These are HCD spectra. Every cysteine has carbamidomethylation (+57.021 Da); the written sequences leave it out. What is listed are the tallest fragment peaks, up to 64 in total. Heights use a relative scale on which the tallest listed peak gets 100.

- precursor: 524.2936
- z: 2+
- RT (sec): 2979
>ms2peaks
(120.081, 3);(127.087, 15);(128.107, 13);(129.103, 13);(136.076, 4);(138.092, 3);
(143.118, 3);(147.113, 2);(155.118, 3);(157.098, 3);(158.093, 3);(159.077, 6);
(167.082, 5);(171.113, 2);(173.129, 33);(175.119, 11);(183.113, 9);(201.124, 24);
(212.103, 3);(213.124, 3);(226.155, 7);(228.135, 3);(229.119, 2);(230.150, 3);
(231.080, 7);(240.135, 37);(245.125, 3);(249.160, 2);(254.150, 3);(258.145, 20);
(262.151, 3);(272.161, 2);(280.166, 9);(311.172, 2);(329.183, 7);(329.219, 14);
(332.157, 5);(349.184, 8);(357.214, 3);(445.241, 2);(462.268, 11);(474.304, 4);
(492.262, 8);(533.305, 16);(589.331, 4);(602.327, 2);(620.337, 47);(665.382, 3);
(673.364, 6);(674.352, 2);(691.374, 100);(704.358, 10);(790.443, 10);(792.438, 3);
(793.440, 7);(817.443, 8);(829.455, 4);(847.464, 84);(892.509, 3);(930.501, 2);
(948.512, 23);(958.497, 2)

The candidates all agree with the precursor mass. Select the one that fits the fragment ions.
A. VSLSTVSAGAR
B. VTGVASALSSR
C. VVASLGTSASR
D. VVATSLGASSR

B, i.e. VTGVASALSSR.

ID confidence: firm
Fragment assignments: 129.103 -> int(GV-CO) | 143.118 -> int(VA-CO) | 157.098 -> int(GV) | 158.093 -> y1-NH3 | 159.077 -> int(TG) | 171.113 -> int(VA) | 173.129 -> a2 | 175.119 -> y1 | 183.113 -> b2-H2O | 201.124 -> b2 | 228.135 -> int(GVA) | 230.150 -> a3 | 240.135 -> b3-H2O | 245.125 -> y2-NH3 | 254.150 -> int(SAL-H2O) | 258.145 -> b3 | 262.151 -> y2 | 272.161 -> int(SAL) | 329.183 -> int(TGVA) | 329.219 -> a4 | 332.157 -> y3-NH3 | 349.184 -> y3 | 357.214 -> b4 | 445.241 -> y4-NH3 | 462.268 -> y4 | 533.305 -> y5 | 602.327 -> y6-H2O | 620.337 -> y6 | 673.364 -> y7-H2O | 674.352 -> y7-NH3 | 691.374 -> y7 | 790.443 -> y8 | 829.455 -> y9-H2O | 847.464 -> y9 | 930.501 -> y10-H2O | 948.512 -> y10